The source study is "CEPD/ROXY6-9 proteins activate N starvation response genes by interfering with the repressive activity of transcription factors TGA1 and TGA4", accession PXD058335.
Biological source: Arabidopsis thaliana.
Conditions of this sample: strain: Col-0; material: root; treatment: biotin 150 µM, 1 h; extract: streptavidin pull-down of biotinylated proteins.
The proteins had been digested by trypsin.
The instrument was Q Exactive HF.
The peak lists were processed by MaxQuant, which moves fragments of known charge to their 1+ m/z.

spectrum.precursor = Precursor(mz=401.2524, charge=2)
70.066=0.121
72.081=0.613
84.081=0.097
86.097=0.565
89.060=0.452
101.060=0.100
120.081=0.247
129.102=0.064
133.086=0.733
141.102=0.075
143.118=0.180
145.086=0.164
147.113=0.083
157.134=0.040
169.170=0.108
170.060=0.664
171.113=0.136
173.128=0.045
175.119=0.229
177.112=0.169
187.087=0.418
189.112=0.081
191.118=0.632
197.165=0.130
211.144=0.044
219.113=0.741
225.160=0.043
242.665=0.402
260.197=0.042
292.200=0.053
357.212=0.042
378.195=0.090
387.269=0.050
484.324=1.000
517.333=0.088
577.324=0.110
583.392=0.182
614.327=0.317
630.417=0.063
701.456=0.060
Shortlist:
  AFVPLVR (confidence 90%)
Calculated monoisotopic mass: 800.4909 Da
Precursor error: -0.8 ppm
Intensity explained: 51%
Neutral mass: 800.490 Da
Assigned peaks:
immonium P	70.066
immonium V	72.081
immonium L/I	86.097
immonium F	120.081
y1	175.119
a2	191.118
int. PL	211.144
b2	219.113
y4 2+	242.665
y5 2+	292.200
y3	387.269
y4	484.324
y5	583.392